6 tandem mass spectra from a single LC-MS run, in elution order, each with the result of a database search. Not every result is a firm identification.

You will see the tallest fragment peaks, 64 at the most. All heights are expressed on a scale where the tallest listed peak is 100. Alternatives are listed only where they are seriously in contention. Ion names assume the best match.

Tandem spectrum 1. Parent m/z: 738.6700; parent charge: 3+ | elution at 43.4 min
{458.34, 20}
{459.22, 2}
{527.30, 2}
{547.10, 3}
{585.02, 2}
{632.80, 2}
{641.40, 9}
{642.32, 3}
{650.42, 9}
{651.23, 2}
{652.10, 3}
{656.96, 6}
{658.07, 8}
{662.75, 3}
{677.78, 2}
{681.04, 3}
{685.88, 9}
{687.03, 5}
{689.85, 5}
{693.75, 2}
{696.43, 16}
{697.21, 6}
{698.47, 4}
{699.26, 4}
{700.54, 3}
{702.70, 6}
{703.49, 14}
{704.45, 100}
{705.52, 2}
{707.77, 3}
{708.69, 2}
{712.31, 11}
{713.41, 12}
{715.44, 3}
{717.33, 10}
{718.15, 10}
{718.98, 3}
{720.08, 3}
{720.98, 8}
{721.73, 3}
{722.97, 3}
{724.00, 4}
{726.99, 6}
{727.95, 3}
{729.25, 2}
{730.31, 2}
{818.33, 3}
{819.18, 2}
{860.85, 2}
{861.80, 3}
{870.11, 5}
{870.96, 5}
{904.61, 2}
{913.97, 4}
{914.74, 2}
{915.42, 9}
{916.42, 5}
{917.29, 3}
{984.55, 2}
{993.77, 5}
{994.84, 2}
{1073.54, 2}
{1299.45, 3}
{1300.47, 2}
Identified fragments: 818.33 y7, 915.42 y8, 1073.54 y10, 681.04 y12^2, 870.11 y16^2, 717.33 b7, 1299.45 b12, 650.42 b12^2, 703.49 y6-H2O, 704.45 y6-NH3, 641.40 b12-H2O^2, 458.34 y8^2 or b4-H2O, 705.52 y6-NH3 isotope, 819.18 y7 isotope, 916.42 y8 isotope, 1300.47 b12 isotope
Possible identities: {"LDC[+57.0215]SPSGHWTGTPPTC[+57.0215]EAIK": "fairly confident"}
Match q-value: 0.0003
Neutral mass: 2212.988 Da

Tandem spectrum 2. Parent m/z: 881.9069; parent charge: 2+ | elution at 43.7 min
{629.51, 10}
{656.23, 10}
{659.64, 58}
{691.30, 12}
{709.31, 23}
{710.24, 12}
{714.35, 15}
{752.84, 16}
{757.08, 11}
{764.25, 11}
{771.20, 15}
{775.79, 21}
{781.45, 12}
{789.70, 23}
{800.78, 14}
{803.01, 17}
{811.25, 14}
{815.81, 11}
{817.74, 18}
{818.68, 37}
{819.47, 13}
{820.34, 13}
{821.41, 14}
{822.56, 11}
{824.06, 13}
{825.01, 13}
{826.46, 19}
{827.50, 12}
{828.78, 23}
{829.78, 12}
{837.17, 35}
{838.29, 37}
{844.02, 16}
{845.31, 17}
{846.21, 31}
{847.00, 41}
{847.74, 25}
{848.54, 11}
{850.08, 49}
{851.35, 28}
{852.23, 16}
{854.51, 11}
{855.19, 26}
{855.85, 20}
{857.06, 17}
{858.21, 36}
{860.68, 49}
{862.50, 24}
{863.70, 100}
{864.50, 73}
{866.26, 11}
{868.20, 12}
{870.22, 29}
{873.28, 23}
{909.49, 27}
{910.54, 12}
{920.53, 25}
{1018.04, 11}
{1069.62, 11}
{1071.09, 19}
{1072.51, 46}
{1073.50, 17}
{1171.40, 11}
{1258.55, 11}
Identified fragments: 709.31 y6, 838.29 y7, 909.49 y8, 1072.51 y9, 1171.40 y10, 1258.55 y11, 691.30 b7, 710.24 y6 isotope, 910.54 y8 isotope, 1073.50 y9 isotope
Possible identities: {"ANTMSSVYAESFRGDK": "confident"}
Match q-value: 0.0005
Neutral mass: 1761.799 Da

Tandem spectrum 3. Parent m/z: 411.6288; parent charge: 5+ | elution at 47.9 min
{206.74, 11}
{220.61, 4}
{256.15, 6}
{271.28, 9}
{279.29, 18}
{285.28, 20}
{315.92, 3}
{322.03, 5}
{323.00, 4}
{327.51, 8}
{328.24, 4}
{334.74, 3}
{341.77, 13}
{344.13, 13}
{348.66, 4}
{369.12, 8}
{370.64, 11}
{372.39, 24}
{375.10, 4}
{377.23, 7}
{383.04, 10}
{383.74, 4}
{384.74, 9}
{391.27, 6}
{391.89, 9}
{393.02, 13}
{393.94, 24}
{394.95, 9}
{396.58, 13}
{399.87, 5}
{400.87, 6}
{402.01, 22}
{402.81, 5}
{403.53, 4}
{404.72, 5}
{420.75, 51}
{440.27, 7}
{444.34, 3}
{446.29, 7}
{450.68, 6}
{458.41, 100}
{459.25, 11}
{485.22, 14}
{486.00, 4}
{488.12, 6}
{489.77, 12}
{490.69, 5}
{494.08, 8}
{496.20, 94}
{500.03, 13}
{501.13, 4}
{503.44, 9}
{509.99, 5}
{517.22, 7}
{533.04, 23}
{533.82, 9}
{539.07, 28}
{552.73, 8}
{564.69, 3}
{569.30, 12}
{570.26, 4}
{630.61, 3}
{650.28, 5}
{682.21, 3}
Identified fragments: 279.29 y6^2, 420.75 y12^3, 458.41 y13^3, 496.20 y14^3, 256.15 b2, 369.12 b3, 440.27 b4, 569.30 b5, 285.28 b5^2, 341.77 b6^2, 570.26 b5 isotope
Possible identities: {"VRLAELLLEHDAHPNAAGK": "fairly confident"}
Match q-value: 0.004
Neutral mass: 2053.108 Da

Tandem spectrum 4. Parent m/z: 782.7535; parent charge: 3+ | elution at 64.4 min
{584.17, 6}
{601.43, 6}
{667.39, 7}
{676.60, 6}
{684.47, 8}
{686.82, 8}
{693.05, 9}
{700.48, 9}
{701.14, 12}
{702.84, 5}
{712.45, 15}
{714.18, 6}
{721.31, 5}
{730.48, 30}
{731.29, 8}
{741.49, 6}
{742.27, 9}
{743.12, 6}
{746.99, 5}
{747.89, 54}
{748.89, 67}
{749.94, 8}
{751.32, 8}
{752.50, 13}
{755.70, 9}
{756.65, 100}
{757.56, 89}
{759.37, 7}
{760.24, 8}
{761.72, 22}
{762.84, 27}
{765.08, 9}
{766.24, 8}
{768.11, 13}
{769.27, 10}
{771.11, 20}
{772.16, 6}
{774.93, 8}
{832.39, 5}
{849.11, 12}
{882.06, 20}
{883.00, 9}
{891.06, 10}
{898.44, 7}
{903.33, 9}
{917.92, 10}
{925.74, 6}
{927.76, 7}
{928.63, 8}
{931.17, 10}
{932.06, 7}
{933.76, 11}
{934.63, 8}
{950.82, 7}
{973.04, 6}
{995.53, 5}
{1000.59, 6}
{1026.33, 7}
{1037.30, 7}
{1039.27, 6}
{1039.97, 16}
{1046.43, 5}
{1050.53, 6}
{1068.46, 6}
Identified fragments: 832.39 y7, 882.06 y16^2, 584.17 b5, 748.89 b14-H2O^2
Possible identities: {"FVTHVSDWGSLATISTIKEVR": "fairly confident"}
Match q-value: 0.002
Neutral mass: 2345.239 Da

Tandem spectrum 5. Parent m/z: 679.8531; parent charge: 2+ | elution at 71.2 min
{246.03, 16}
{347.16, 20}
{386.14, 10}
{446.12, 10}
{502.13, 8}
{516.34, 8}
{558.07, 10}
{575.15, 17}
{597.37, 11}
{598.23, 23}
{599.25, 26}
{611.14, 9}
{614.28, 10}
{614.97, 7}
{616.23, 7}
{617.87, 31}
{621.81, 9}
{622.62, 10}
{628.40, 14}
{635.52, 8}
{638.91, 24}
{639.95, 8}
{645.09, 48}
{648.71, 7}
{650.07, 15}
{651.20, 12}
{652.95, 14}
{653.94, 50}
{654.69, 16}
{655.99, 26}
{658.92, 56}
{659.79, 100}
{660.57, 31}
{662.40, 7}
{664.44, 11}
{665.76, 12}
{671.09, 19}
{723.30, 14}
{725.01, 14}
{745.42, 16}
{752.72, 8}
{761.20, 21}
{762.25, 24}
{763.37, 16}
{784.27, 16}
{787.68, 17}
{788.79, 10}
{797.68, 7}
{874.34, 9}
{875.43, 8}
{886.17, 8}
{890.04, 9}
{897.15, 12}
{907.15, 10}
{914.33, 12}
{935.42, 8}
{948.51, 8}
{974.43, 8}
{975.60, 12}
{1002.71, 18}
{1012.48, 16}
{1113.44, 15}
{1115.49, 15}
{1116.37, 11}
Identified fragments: 645.09 y5, 599.25 b5, 874.34 b7, 1115.49 b9, 974.43 a8, 671.09 precursor-H2O^2, 1116.37 b9 isotope
Possible identities: {"EKVLEDC[+57.0215]QLPK": "leaning", "ELEIEERERR": "doubtful"}
Neutral mass: 1357.692 Da

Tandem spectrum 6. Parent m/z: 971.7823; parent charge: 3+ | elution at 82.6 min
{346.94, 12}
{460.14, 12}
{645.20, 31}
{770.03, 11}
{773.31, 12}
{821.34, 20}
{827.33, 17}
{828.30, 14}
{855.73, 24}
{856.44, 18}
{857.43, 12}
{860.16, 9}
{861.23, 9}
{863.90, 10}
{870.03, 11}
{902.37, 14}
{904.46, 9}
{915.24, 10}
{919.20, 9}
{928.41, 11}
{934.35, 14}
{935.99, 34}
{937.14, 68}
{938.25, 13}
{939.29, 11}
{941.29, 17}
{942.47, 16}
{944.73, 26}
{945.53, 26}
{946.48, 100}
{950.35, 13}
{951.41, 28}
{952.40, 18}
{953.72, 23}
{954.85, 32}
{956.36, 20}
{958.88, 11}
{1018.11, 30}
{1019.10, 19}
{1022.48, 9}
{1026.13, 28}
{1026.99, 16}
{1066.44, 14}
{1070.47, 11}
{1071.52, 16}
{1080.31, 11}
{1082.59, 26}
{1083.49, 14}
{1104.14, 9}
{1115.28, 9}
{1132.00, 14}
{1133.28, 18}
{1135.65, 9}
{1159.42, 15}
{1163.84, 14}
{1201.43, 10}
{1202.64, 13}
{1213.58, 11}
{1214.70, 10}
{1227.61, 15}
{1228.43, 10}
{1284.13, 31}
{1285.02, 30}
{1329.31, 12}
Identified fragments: 460.14 y4, 645.20 y6, 773.31 y7, 902.37 y8, 1159.42 y10, 1022.48 y18^2, 1104.14 y19^2, 821.34 b14^2, 1163.84 b20^2, 1227.61 b21^2, 1284.13 b22^2, 951.41 b8-H2O, 952.40 b8-H2O isotope
Possible identities: {"FQDTSQYVC[+57.0215]AELQALEQEQGQIDGR": "fairly confident"}
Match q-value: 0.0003
Neutral mass: 2912.325 Da

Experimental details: Cleaved with trypsin. MS/MS fragmentation: CID. Fragment m/z values are accurate only to about 0.5.